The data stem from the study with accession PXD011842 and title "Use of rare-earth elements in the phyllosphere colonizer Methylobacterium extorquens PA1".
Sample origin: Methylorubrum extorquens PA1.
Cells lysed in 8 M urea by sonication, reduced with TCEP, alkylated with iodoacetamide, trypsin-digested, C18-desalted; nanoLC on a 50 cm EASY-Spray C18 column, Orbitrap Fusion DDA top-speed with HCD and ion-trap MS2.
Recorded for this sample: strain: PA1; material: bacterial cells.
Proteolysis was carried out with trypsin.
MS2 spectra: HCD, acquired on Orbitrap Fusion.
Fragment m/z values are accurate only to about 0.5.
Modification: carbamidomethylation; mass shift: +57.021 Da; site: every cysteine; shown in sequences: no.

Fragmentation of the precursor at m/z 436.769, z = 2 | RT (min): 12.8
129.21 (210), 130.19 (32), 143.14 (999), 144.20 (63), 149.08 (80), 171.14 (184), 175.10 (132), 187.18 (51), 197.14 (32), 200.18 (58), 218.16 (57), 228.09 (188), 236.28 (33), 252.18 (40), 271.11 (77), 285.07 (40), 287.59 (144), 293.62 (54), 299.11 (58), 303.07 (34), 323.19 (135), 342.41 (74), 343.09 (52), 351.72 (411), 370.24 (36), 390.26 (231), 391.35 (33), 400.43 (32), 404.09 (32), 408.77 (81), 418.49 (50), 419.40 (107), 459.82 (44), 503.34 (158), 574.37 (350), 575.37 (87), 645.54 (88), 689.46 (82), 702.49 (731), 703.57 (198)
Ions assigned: 143.14 (a2), 171.14 (b2), 175.10 (y1), 200.18 (a3), 228.09 (b3), 252.18 (y4++), 287.59 (y5++), 299.11 (b4), 323.19 (y6++), 351.72 (y7++), 370.24 (b5), 390.26 (y3), 391.35 (y3 isotope), 503.34 (y4), 574.37 (y5), 575.37 (y5 isotope), 645.54 (y6), 702.49 (y7), 703.57 (y7 isotope)
Plausible peptides:
1. GIGAAISKR, very strong
Monoisotopic mass: 871.5240 Da; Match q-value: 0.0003; Neutral mass: 871.523 Da